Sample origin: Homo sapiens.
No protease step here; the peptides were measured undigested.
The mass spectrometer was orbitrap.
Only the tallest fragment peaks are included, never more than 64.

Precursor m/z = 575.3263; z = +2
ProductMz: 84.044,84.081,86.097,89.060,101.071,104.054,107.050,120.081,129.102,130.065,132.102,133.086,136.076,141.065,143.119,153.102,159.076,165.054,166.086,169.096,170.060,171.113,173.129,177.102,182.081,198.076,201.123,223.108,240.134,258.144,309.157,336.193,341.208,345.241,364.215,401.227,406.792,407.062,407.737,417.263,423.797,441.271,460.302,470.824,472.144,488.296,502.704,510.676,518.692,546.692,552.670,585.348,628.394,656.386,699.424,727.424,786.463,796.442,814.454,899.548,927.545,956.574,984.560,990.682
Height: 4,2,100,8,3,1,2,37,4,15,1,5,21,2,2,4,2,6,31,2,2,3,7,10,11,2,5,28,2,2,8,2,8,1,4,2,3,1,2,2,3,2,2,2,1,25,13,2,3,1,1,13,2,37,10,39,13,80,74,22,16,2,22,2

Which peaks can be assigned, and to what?
y1+ = 166.086; y2+ = 223.108; y3+ = 336.193; b3+ = 417.263; b4+ = 488.296; b5+ = 585.348; b6+ = 656.386; b7+ = 727.424; b7++ = 364.215; b8+ = 814.454; b8++ = 407.737; b9+ = 927.545; b10+ = 984.560; b8-H2O+ = 796.442; a4+ = 460.302; a6+ = 628.394; a7+ = 699.424; a8+ = 786.463; a9+ = 899.548; int AS-H2O = 141.065; int LG-CO = 143.119; int AS = 159.076; int AP = 169.096; int LG = 171.113; int SL-CO = 173.129; int SL = 201.123; int APA = 240.134; int SLG = 258.144; imm(L/I) = 86.097; imm(F) = 120.081

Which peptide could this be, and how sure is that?
RFIAPAASLGF (0.99)

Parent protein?
Nucleoside diphosphate-linked moiety X motif 6 (NUDT6, P53370), residues 103 to 113.

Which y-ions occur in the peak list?
y1, y2 and y3.